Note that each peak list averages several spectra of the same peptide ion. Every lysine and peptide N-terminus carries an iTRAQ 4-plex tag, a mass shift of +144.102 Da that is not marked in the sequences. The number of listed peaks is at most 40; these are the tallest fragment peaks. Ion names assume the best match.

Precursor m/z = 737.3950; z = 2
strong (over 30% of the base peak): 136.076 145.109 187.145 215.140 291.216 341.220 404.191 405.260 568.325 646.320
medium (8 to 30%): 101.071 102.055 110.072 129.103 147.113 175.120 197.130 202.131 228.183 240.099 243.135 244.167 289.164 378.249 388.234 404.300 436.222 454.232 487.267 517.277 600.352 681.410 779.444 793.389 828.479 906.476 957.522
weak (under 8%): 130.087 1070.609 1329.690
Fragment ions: 291.216 y1 +K; 405.260 y2 +N; 568.325 y3 +Y; 681.410 y4 +I; 828.479 y5 +F; 957.522 y6 +E; 1070.609 y7 +I; 202.131 b1 +G; 289.164 b2 +S; 404.191 b3 +D; 517.277 b4 +I; 646.320 b5 +E; 793.389 b6 +F; 906.476 b7 +I; 388.234 y2-NH3; 215.140 IE-CO internal; 243.135 IE internal; 102.055 imm. E; 136.076 imm. Y; 145.109 intact tag
What it could be:
* GSDIEFIYNK, firm, 99%
Molecular formula: C62[13C]6H104N14[15N]2O20; Theoretical neutral mass: 1472.7755 Da; Share of listed intensity explained: 63%; Bonds covered: 9 of 9; Order not shown by the fragments: none

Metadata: Source organism: Plasmodium falciparum. The technique used to fragment the peptides was HCD.